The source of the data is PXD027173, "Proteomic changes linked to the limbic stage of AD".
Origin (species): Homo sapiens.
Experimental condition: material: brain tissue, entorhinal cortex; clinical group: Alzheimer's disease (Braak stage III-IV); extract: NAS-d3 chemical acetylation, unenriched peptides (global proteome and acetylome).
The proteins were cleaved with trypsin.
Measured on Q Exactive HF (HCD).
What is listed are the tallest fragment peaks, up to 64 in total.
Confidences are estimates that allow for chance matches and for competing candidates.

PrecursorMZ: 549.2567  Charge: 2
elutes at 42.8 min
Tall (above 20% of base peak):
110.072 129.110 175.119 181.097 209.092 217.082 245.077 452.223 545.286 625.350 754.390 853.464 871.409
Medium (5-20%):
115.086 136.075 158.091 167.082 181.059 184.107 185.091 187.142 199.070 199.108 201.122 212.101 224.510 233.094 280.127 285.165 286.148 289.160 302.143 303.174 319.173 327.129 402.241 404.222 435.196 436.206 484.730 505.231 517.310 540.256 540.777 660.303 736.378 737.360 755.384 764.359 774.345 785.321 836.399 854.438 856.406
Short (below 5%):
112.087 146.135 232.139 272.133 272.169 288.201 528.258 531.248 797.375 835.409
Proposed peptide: EPPNDPC[Carbamidomethyl]LR
Confidence in the match: 99%
Also possible: none
Modifications: carbamidomethylation on C7
Molecular formula: C45H72N14O16S
Monoisotopic mass: 1096.4971 Da
Precursor mass error: +1.6 ppm
Share of listed intensity explained: 31%
Bonds covered: 7 of 8
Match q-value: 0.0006
Protein: Cytoplasmic FMR1-interacting protein 2 (CYFIP2, Q96F07)
Location: 525-533
Protein's organism: Homo sapiens
Measured neutral mass: 1096.499 Da
Residues whose order the peaks leave open: P6-C7
Identified fragments:
Imm-R-NH3 112.087
y1-NH3 158.091
y1 175.119
a2 199.108
b2-H2O 209.092
y2 288.201
internal PND 327.129
y7^2+ 436.206
y8^2+ 484.730
y4-NH3 528.258
p-H2O^2+ 540.256
y4 545.286
y5 660.303
y6 774.345
y7 871.409